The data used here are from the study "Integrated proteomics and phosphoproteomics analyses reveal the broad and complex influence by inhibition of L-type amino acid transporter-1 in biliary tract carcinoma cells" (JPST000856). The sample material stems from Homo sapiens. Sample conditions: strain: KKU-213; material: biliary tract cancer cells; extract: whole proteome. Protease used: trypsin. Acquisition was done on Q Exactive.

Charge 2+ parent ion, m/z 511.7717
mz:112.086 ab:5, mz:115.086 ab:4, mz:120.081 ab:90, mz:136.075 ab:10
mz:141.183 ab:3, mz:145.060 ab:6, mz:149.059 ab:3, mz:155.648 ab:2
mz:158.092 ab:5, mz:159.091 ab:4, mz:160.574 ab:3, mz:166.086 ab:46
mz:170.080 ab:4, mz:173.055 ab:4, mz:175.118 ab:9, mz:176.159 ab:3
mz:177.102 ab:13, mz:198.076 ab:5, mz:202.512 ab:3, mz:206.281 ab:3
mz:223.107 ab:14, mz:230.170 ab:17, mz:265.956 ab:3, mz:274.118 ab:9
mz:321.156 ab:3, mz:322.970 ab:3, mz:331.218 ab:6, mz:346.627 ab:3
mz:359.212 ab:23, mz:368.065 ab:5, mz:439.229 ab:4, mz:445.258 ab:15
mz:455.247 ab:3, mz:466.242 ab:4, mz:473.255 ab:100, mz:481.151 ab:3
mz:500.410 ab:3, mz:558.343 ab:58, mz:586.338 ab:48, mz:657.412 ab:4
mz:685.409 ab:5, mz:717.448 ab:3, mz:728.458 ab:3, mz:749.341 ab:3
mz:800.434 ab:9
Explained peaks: 166.086 is y1 +F, 223.107 is y2 +G, 359.212 is b1 +[+229.1629]-E, 473.255 is b2 +N, 586.338 is b3 +L, 685.409 is b4 +V, 800.434 is b5 +D, 455.247 is b2-18, 331.218 is a1, 445.258 is a2, 558.343 is a3, 657.412 is a4, 145.060 is int. DG-28, 173.055 is int. DG, 120.081 is imm F, 230.170 is cleaved tag
Candidate sequences:
1. [+229.1629]-ENLVDGF, firm
Mods: a TMT 6/10/11-plex tag on the N-terminus; Explained intensity: 78%; Cleavages seen: 6 of 6; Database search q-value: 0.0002; Source protein: Negative elongation factor E (NELFE, P18615); Position in protein: 374-380; Species: Homo sapiens; Observed mass: 1021.529 Da; Order taken from the database: none